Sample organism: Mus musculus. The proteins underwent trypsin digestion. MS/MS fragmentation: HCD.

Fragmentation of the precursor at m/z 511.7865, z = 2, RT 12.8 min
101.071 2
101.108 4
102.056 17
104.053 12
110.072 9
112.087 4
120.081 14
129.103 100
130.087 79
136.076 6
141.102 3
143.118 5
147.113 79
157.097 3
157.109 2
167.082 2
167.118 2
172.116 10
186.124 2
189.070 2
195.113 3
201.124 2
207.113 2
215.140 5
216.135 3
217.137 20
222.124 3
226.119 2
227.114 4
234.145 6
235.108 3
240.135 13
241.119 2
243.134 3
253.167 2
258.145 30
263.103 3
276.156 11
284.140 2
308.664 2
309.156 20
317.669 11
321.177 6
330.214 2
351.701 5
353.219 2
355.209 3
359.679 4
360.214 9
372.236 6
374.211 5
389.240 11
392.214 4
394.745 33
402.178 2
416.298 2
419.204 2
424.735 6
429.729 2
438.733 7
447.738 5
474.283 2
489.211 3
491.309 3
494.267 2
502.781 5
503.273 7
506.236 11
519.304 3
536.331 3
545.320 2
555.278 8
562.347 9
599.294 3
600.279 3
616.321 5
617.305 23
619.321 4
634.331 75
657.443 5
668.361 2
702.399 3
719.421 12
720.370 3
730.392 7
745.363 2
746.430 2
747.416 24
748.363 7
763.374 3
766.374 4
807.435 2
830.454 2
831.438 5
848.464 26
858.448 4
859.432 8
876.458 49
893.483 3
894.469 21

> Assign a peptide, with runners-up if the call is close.
KSRFDLEK, probability 99%

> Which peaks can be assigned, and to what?
mz,ion
101.108,a1
102.056,immonium E
112.087,immonium R-NH3
120.081,immonium F
129.103,y1-H2O
130.087,y1-NH3
147.113,y1
215.140,int. LE-CO
216.135,b2
235.108,int. FD-CO
243.134,int. LE
258.145,y2-H2O
263.103,int. FD
276.156,y2
308.664,b5-H2O^2
309.156,b5-NH3^2
317.669,b5^2
355.209,b3-NH3
372.236,b3
374.211,b6^2
389.240,y3
419.204,int. RFD
429.729,b7-H2O^2
438.733,b7^2
447.738,y7^2
491.309,a4
502.781,p-H2O^2
503.273,p-NH3^2
506.236,int. SRFD
519.304,b4
616.321,b5-H2O
617.305,b5-NH3
634.331,b5
719.421,a6
730.392,b6-NH3
747.416,b6
807.435,y6
848.464,a7
858.448,b7-H2O
859.432,b7-NH3
876.458,b7
894.469,y7

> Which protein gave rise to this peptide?
Calcium uniporter protein, mitochondrial (Mcu, Q3UMR5), residues 308 to 315.